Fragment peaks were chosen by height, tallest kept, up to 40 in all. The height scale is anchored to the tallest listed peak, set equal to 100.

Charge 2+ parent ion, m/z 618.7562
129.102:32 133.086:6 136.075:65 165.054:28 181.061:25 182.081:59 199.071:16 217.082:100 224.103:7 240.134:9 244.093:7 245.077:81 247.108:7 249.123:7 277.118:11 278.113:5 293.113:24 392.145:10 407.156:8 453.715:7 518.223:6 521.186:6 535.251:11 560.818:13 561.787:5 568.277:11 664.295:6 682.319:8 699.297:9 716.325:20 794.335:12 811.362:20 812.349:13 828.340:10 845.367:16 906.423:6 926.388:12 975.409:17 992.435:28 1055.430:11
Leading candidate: DEFEKYNEY 99%
Chemical formula: C56H73N11O21
Matched intensity: 73%
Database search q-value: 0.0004
Source protein: Transcription elongation factor SPT6 (SUPT6H, Q7KZ85)
Position in protein: 224-232
Species: Homo sapiens
Measured neutral mass: 1235.498 Da
Residues the ladder does not order: D1-E2, K5-Y6
Ions assigned:
136.075	immonium Y
182.081	y1+
217.082	a2+
244.093	internal-NE
245.077	b2+
249.123	internal-EF-CO
277.118	internal-EF
278.113	internal-YN
293.113	y2-H2O+
392.145	b3+
407.156	y3-H2O+
521.186	b4+
535.251	internal-EKYN
568.277	internal-FEKY
699.297	y5-NH3+
716.325	y5+
794.335	b6-H2O+
812.349	b6+
828.340	y6-NH3+
845.367	y6+
926.388	b7+
975.409	y7-NH3+
992.435	y7+
1055.430	b8+

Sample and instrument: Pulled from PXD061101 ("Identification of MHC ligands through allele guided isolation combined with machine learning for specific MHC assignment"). The material is from Homo sapiens. Recorded for this sample: strain: LP-1; material: cell line MHC class I immunopeptides; extract: 20% acetonitrile C18 elution. A protease was not used on the sample before the peptides were measured. Fragmentation by HCD; spectra measured on Q Exactive.